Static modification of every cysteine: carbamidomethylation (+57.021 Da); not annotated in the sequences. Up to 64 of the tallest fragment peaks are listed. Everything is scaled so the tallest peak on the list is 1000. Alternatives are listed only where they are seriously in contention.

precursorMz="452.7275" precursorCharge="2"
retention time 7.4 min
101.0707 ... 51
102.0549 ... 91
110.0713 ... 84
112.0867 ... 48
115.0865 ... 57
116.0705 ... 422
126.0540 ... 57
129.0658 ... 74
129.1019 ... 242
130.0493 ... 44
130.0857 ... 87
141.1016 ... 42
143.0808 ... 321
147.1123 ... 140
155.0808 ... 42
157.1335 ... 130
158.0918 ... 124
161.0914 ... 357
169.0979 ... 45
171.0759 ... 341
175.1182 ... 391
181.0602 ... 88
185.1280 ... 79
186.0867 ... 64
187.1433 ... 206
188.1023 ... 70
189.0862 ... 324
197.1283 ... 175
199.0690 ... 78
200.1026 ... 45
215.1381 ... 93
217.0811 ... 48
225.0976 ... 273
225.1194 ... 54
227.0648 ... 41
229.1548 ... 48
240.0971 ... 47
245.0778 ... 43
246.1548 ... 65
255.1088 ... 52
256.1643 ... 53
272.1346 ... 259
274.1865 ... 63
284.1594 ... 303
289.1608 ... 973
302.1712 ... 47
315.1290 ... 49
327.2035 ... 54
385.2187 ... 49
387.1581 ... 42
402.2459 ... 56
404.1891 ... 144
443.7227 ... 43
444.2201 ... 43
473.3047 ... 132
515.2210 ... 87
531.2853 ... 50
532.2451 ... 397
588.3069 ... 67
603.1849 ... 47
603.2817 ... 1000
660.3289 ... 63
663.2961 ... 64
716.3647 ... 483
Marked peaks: 175.12: y1+, 289.16: y2+, 404.19: y3+, 532.25: y4+, 603.28: y5+, 716.36: y6+, 189.09: b2+, 302.17: b3+, 158.09: y1-NH3+, 272.13: y2-NH3+, 387.16: y3-NH3+, 515.22: y4-NH3+, 171.08: b2-H2O+, 284.16: b3-H2O+, 161.09: a2+, 443.72: prec-H2O++, 157.13: int(LA-CO), 185.13: int(LA), 187.14: int(TL-CO), 197.13: int(TL-H2O), 200.10: int(AQ), 215.14: int(TL), 315.13: int(AQD), 101.07: imm Q, 112.09: imm R-NH3, 444.22: prec-H2O++ isotope
ID: STLAQDNR
Est. probability: 0.99
Modified residues: none; Calculated monoisotopic mass: 903.4410 Da; Mass error: -0.6 ppm; Intensity explained: 65%; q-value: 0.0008; Measured neutral mass: 903.440 Da

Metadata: Protease for the digest: trypsin. Fragmentation: HCD; instrument: Q Exactive.